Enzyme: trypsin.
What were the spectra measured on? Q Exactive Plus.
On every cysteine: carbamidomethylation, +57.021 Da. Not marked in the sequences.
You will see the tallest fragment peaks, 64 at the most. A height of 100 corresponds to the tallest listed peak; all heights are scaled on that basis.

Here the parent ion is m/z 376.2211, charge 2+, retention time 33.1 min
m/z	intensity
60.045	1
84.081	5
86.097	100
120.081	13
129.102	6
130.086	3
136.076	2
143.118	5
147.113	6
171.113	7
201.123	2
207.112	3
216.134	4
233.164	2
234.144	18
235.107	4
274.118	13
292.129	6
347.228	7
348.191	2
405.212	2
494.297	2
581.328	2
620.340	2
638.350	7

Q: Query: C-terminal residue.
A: Lysine (K).

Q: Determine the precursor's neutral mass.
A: First m/z − 1.00728, then × 2: 750.428 Da.

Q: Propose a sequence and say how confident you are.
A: LGSFLSK
Reliability: 0.99

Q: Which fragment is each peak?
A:
S immonium	60.045
K-NH3 immonium	84.081
L/I immonium	86.097
F immonium	120.081
y(1)-H2O+	129.102
y(1)-NH3+	130.086
a(2)+	143.118
y(1)+	147.113
b(2)+	171.113
internal LS	201.123
internal SF-CO	207.112
y(2)-H2O+	216.134
y(2)+	234.144
internal SF	235.107
internal GSF-H2O	274.118
internal GSF	292.129
y(3)+	347.228
internal SFL	348.191
b(4)+	405.212
y(4)+	494.297
y(5)+	581.328
y(6)-H2O+	620.340
y(6)+	638.350